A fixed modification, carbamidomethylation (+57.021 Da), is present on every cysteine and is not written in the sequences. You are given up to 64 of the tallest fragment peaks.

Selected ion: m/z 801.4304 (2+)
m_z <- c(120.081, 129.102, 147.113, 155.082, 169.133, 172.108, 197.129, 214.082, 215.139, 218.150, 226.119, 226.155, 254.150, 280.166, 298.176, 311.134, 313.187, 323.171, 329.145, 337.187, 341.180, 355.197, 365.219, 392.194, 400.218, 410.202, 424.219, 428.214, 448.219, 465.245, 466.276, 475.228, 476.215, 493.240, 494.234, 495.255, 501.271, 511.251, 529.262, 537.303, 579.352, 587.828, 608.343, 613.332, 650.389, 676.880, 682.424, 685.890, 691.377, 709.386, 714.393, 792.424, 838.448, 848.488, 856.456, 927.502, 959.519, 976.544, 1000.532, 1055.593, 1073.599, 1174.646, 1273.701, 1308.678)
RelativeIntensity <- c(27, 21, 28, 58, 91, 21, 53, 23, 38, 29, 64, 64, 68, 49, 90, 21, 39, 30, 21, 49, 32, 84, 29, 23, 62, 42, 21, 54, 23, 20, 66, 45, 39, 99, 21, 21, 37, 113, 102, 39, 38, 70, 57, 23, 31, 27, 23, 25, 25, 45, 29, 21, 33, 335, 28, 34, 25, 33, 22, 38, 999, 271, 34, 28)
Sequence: SSGPVTPQPTALTFAK, secure
Modifications: none | Precursor mass error: +0.1 ppm | Cleavages seen: 12 of 15 | Organism: Homo sapiens
Ions assigned: 1073.60 y10; 848.49 y8; 1174.65 y11; 511.25 b6-H2O; 529.26 b6; 169.13 int PV-CO; 298.18 int PVT; 355.20 int GPVT; 587.83 y11 2+; 254.15 int GPV; 226.12 int PQ; 400.22 a5; 155.08 int GP; 608.34 int PQPTAL; 428.21 b5; 197.13 int PV; 280.17 int PVT-H2O; 410.20 b5-H2O; 537.30 y10 2+; 579.35 y5; 1055.59 y10-H2O; 215.14 int LT; 976.54 y9; 341.18 int SGPV; 650.39 y6; 323.17 int PQP; 714.39 y14 2+; 365.22 y3; 218.15 y2; 147.11 y1; 676.88 y13-H2O 2+; 120.08 immonium F; 685.89 y13 2+; 959.52 y9-NH3; 214.08 b3-H2O; 329.15 b4; 792.42 prec-H2O 2+; 129.10 y1-H2O; 495.26 int PQPTA; 424.22 int TPQP; 311.13 b4-H2O

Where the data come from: The sample derives from Homo sapiens. Experimental condition: run type: fraction series; strain: Hep3B; material: cells; health: hepatocellular carcinoma; method: Q Exactive, data-dependent LC-MS/MS; fraction: fraction 8. Acquired with HCD fragmentation.